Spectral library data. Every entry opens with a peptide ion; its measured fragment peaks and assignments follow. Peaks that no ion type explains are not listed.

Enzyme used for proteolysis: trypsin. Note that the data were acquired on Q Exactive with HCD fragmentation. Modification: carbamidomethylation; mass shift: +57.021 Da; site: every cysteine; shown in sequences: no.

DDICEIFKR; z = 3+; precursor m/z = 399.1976
84.045 8 imm(E-H2O)
84.082 12 imm(K-NH3)
86.097 100 imm(L/I)
88.040 24 a1
102.056 5 imm(E)
120.081 34 imm(F)
133.043 5 imm(C(cam))
158.093 5 y1-NH3
175.119 36 y1
203.066 14 a2
231.062 7 b2
337.703 6 y5-H2O(2+)
418.212 8 y6-NH3(2+)
426.724 49 y6(2+)
450.283 13 y3
483.267 16 y7(2+)
540.776 9 y8(2+)
563.366 14 y4
692.409 15 y5
852.441 11 y6
Match probability: 99%

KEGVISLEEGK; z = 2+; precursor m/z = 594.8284
84.082 83 imm(K-NH3)
86.097 56 imm(L/I)
101.108 9 a1
102.056 6 imm(E)
129.103 100 y1-H2O
130.087 11 y1-NH3
147.113 14 y1
186.124 10 y2-H2O
204.135 31 y2
240.134 19 b2-H2O
258.145 15 b2
315.167 9 b3
330.169 9 internal SLE
333.175 13 y3
386.238 3 a4
414.236 8 b4
462.221 6 y4
499.326 3 a5
527.321 6 b5
586.313 31 p-NH3(2+)
662.337 23 y6
727.434 3 b7
775.416 27 y7
856.473 6 b8
931.512 39 y9
985.516 8 b9
1042.536 7 b10
1060.556 35 y10
Match probability: 99%